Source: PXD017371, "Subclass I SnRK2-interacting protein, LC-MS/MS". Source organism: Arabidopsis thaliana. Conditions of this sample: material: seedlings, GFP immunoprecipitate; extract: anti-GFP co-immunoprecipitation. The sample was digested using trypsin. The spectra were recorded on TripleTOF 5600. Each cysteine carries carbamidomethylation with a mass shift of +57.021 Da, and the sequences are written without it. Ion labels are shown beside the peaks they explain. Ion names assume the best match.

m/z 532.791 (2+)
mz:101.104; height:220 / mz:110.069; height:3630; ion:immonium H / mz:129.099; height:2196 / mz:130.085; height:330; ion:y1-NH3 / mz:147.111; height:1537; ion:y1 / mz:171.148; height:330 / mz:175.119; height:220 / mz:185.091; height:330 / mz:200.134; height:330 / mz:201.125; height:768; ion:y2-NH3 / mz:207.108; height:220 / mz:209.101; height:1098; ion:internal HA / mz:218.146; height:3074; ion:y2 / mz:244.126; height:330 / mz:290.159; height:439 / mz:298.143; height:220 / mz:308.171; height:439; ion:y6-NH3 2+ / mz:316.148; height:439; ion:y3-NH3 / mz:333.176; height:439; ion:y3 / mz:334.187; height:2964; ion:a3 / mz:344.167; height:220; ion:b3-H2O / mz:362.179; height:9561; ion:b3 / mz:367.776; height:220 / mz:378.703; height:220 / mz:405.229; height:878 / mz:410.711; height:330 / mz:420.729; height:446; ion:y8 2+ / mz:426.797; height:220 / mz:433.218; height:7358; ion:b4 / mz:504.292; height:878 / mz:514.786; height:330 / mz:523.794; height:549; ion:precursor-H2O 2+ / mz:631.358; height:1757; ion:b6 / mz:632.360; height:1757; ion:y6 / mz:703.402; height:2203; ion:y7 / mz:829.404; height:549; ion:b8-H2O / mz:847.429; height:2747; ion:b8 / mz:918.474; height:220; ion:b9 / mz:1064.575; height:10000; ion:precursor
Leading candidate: [-17.0265]-QLHAVVTDAK [99%]
PTMs: cyclisation to pyroglutamate on the N-terminus
Elemental formula: C47H77N13O15
Calculated monoisotopic mass: 1063.5662 Da
Matched intensity: 87%
Backbone bonds with an ion: 7 of 9
Neutral mass: 1063.567 Da